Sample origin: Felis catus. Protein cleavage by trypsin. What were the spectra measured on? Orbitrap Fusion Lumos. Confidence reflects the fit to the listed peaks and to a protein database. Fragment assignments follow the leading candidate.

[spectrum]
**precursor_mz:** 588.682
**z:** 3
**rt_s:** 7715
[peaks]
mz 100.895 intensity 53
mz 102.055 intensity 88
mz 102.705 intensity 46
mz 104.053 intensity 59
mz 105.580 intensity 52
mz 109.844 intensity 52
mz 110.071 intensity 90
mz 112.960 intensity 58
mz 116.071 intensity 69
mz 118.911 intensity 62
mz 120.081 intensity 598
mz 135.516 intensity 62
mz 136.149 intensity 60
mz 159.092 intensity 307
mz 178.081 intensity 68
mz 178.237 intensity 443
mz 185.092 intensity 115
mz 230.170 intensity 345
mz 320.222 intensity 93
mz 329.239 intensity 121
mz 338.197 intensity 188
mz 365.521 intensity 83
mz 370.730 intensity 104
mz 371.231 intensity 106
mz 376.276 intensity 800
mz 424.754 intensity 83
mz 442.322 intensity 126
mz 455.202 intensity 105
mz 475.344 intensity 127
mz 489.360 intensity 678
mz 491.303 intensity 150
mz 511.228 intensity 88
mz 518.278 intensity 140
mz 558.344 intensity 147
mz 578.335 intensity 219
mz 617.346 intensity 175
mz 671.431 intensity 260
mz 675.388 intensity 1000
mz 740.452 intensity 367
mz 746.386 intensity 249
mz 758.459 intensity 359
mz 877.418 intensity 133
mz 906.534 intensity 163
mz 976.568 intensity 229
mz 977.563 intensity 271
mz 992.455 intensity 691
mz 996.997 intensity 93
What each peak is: 376.28 [y1 +K[+229.1629]], 491.30 [y2 +D], 578.34 [y3 +S], 675.39 [y4 +P], 338.20 [y4^2], 329.24 [b1 +[+229.1629]-V], 558.34 [b4 +TAG], 671.43 [b5 +I], 758.46 [b6 +S], 976.57 [b8 +FA], 740.45 [b6-H2O], 185.09 [internal PS], 120.08 [imm F], 230.17 [tag ion], 977.56 [b8+i]
Likeliest peptide: [+229.1629]-VTAGISFAIPSDK[+229.1629]
Reliability: firm
Other possibilities: none found
Mods: a TMT 6/10/11-plex tag on the N-terminus and a TMT 6/10/11-plex tag on K13
Calculated monoisotopic mass: 1763.0235 Da
Backbone bonds with an ion: 9 of 12
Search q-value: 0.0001
Protein's organism: Felis catus
Observed mass: 1763.024 Da